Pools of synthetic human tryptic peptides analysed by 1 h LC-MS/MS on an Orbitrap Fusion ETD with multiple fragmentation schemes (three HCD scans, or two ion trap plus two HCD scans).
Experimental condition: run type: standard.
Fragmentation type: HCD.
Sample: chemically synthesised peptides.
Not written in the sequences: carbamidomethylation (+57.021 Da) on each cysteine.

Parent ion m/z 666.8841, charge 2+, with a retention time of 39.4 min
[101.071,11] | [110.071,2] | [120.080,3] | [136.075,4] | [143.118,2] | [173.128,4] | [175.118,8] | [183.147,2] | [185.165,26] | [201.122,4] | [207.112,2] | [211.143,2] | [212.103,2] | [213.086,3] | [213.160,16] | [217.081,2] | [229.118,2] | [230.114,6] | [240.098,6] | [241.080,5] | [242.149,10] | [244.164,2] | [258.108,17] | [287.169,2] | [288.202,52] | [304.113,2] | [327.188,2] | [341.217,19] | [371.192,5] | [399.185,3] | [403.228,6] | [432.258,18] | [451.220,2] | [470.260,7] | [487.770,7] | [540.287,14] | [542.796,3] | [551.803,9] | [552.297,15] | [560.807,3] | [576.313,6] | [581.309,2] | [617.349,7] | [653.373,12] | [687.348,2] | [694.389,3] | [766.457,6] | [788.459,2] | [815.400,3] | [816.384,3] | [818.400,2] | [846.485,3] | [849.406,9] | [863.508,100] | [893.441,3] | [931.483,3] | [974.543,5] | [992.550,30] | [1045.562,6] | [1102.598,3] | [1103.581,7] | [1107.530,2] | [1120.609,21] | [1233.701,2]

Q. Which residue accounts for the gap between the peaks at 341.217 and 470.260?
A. Gap of 129.043 observed, consistent with residue mass 129.043 for glutamate (E).

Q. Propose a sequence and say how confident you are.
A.
1. VLQEPLLHDIR [secure]

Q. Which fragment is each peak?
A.
ion	m/z
imm(Q)	101.071
imm(H)	110.071
y1	175.118
PL-CO internal	183.147
a2	185.165
DI-CO internal	201.122
PL internal	211.143
b2	213.160
DI internal	229.118
QE-CO internal	230.114
QE-H2O internal	240.098
LQ internal	242.149
QE internal	258.108
y2	288.202
y5++	327.188
b3	341.217
LQE internal	371.192
y3	403.228
y7++	432.258
b4	470.260
y8-H2O++	487.770
y4	540.287
y9-H2O++	551.803
y9-NH3++	552.297
y9++	560.807
PLLHD internal	576.313
y10++	617.349
y5	653.373
y6	766.457
y7-NH3	846.485
y7	863.508
y8-H2O	974.543
y8	992.550
b9	1045.562
y9-H2O	1102.598
y9-NH3	1103.581
y9	1120.609
y10	1233.701

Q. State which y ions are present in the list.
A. y1, y2, y3, y4, y5, y6, y7, y8, y9 and y10.